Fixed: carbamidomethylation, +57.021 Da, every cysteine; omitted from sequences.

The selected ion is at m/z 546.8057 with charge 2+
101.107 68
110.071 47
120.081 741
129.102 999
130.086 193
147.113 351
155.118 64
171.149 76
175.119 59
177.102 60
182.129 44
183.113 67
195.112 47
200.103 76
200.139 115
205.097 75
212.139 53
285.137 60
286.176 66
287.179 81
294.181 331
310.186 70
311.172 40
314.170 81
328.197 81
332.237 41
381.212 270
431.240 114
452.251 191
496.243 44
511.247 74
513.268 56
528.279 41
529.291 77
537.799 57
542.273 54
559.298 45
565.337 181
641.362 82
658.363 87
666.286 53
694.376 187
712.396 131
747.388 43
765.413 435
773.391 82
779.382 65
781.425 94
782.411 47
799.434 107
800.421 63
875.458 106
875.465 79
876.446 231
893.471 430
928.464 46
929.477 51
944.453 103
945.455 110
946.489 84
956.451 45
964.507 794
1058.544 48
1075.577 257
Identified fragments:
147.113,y1
294.181,y2
381.212,y3
452.251,y4
565.337,y5
694.376,y6
765.413,y7
893.471,y8
964.507,y9
200.139,b2
328.197,b3
528.279,b5
641.362,b6
712.396,b7
799.434,b8
946.489,b9
129.102,y1-H2O
130.086,y1-NH3
875.465,y8-H2O
876.446,y8-NH3
182.129,b2-H2O
183.113,b2-NH3
310.186,b3-H2O
311.172,b3-NH3
511.247,b5-NH3
781.425,b8-H2O
782.411,b8-NH3
929.477,b9-NH3
101.107,a1
537.799,precursor-H2O 2+
200.103,internal-AQ
314.170,internal-AEL
120.081,immonium F
Match: KAQAELASFK [99%]
Molecular formula: C49H81N13O15
Error: -0.6 ppm
Bonds covered: 9 of 9
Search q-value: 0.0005
Measured neutral mass: 1091.597 Da
Residues whose order the peaks leave open: none

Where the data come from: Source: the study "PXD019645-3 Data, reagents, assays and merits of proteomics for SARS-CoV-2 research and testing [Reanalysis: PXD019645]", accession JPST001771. Sample conditions: material: cells. Enzyme: trypsin. The spectra were recorded on Orbitrap Fusion Lumos.